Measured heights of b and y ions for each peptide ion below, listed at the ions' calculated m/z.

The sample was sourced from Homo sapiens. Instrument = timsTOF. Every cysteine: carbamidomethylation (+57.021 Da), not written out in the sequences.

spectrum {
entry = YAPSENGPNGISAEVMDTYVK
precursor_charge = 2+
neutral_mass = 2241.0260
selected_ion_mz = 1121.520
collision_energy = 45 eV
|mass/charge|Abundance|Annotation|
|:---|:---|:---|
|510.292|514|y4|
|662.278|582|b6|
|756.360|398|y6|
|1055.508|495|y9|
|1142.540|708|y10|
|1312.645|999|y12|
|1387.612|534|b14|
}

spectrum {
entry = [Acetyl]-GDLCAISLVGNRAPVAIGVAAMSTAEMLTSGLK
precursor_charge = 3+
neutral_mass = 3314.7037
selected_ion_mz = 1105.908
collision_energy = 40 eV
|mass/charge|Abundance|Annotation|
|:---|:---|:---|
|672.302|413|b6|
|759.334|999|b7|
|872.418|235|b8|
|1137.582|717|y11|
|1222.654|481|y25++|
|1279.196|481|y26++|
|1322.712|413|y27++|
}

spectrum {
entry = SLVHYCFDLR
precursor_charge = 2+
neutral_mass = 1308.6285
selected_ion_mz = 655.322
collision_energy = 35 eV
|mass/charge|Abundance|Annotation|
|:---|:---|:---|
|288.203|313|y2|
|437.251|639|b4|
|550.298|251|y4|
|600.314|340|b5|
|710.329|598|y5|
|760.345|829|b6|
|873.392|897|y6|
|1010.451|197|y7|
|1022.440|999|b8|
|1109.520|224|y8|
}

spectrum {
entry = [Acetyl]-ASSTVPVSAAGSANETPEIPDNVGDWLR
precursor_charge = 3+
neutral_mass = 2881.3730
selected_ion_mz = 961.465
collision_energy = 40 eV
|mass/charge|Abundance|Annotation|
|:---|:---|:---|
|288.119|179|b3|
|389.167|565|b4|
|474.282|246|y3|
|488.235|559|b5|
|536.265|329|y9++|
|585.288|501|b6|
|589.309|319|y4|
|592.807|185|y10++|
|646.331|300|y5|
|684.356|105|b7|
|705.854|476|y12++|
|745.399|121|y6|
|756.378|358|y13++|
|771.388|147|b8|
|820.899|373|y14++|
|842.425|188|b9|
|859.442|300|y7|
|877.921|274|y15++|
|913.439|153|y16++|
|913.463|153|b10|
|985.466|223|y18++|
|1020.985|214|y19++|
|1056.503|415|y20++|
|1071.522|581|y9|
|1100.019|211|y21++|
|1184.606|124|y10|
|1198.080|999|y23++|
|1247.614|175|y24++|
|1298.138|284|y25++|
|1313.648|99|y11|
|1410.701|195|y12|
|1511.749|191|y13|
}

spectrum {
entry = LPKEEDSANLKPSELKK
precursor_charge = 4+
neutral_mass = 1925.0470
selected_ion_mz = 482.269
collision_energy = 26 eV
|mass/charge|Abundance|Annotation|
|:---|:---|:---|
|388.292|204|y3|
|415.261|619|y7++|
|492.735|965|b9++|
|528.824|754|y9++|
|549.277|686|b10++|
|564.343|768|y10++|
|661.851|999|b12++|
|701.419|517|y6|
|794.415|184|y14++|
|799.383|537|b7|
|858.462|877|y15++|
|984.463|550|b9|
}

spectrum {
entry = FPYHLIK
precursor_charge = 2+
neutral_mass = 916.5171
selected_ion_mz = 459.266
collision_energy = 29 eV
|mass/charge|Abundance|Annotation|
|:---|:---|:---|
|245.128|340|b2|
|260.197|488|y2|
|373.281|863|y3|
|408.192|284|b3|
|510.340|698|y4|
|545.251|477|b4|
|658.335|397|b5|
|673.403|579|y5|
|770.456|999|y6|
|771.419|221|b6|
}

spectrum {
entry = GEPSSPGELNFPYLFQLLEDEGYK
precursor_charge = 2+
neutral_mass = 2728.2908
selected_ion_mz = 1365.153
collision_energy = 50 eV
|mass/charge|Abundance|Annotation|
|:---|:---|:---|
|458.188|417|b5|
|611.267|680|y5|
|740.310|549|y6|
|741.305|439|b8|
|853.394|362|y7|
|854.389|307|b9|
|968.432|988|b10|
|1094.536|494|y9|
|1115.500|571|b11|
|1354.689|999|y11|
}

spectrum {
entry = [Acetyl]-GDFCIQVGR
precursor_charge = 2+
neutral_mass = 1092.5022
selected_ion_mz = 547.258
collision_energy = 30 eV
|mass/charge|Abundance|Annotation|
|:---|:---|:---|
|232.140|196|y2|
|331.209|258|y3|
|362.135|196|b3|
|459.267|895|y4|
|522.165|261|b4|
|572.352|999|y5|
|732.382|712|y6|
|879.451|232|y7|
|994.477|127|y8|
}

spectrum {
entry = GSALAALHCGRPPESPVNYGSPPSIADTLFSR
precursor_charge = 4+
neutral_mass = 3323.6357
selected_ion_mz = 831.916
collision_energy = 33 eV
|mass/charge|Abundance|Annotation|
|:---|:---|:---|
|409.219|148|y3|
|522.303|106|y4|
|602.322|999|y11++|
|623.351|146|y5|
|645.838|241|y12++|
|674.349|235|y13++|
|738.378|106|y6|
|752.870|288|b15++|
|801.396|168|b16++|
|809.415|146|y7|
|850.930|182|b17++|
|862.436|221|y16++|
|907.952|264|b18++|
|922.499|135|y8|
|954.479|153|y18++|
|989.484|137|b19++|
|1009.531|82|y9|
|1017.994|179|b20++|
|1019.000|175|y19++|
|1061.510|228|b21++|
|1094.552|62|b11|
|1106.584|241|y10|
|1203.637|102|y11|
|1290.669|164|y12|
}

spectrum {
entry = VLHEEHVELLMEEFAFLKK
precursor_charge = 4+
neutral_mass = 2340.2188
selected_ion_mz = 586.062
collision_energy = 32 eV
|mass/charge|Abundance|Annotation|
|:---|:---|:---|
|275.208|168|y2|
|350.219|372|b3|
|373.185|433|b6++|
|377.237|301|y6++|
|388.292|333|y3|
|422.719|294|b7++|
|479.261|372|b4|
|487.241|526|b8++|
|535.360|265|y4|
|543.783|999|b9++|
|600.325|398|b10++|
|606.397|365|y5|
|608.304|269|b5|
|665.845|362|b11++|
|684.883|269|y11++|
|730.366|433|b12++|
|745.363|383|b6|
|753.466|372|y6|
|794.887|677|b13++|
|844.431|365|b7|
|868.422|272|b14++|
|882.508|337|y7|
|973.474|330|b8|
|1011.551|190|y8|
|1086.558|494|b9|
|1142.591|129|y9|
|1199.642|365|b10|
|1255.676|301|y10|
}

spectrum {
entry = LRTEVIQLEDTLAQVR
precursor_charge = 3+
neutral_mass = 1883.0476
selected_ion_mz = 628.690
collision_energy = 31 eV
|mass/charge|Abundance|Annotation|
|:---|:---|:---|
|402.246|599|y3|
|473.283|485|y4|
|500.283|303|b4|
|586.367|223|y5|
|586.817|617|y10++|
|599.327|428|b10++|
|599.351|331|b5|
|649.851|999|b11++|
|687.415|297|y6|
|712.435|839|b6|
|802.442|251|y7|
|840.494|634|b7|
|931.484|320|y8|
|953.578|571|b8|
|1044.568|342|y9|
|1082.620|211|b9|
|1172.627|354|y10|
|1197.647|234|b10|
}

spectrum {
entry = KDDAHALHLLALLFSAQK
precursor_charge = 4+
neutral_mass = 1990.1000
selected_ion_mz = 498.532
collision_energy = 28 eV
|mass/charge|Abundance|Annotation|
|:---|:---|:---|
|433.241|737|y4|
|501.262|949|b9++|
|567.252|757|b5|
|580.309|404|y5|
|593.322|818|b11++|
|638.289|585|b6|
|649.864|333|b12++|
|693.393|484|y6|
|706.406|999|b13++|
|751.373|353|b7|
|806.477|444|y7|
|877.514|676|y8|
|888.432|575|b8|
}

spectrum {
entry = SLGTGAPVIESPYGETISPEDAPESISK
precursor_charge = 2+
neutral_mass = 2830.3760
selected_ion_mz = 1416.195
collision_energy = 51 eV
|mass/charge|Abundance|Annotation|
|:---|:---|:---|
|487.251|519|b6|
|584.304|839|b7|
|683.372|786|b8|
|731.393|466|y7|
|796.456|799|b9|
|1072.516|613|y10|
|1159.548|533|y11|
|1329.668|999|b14|
}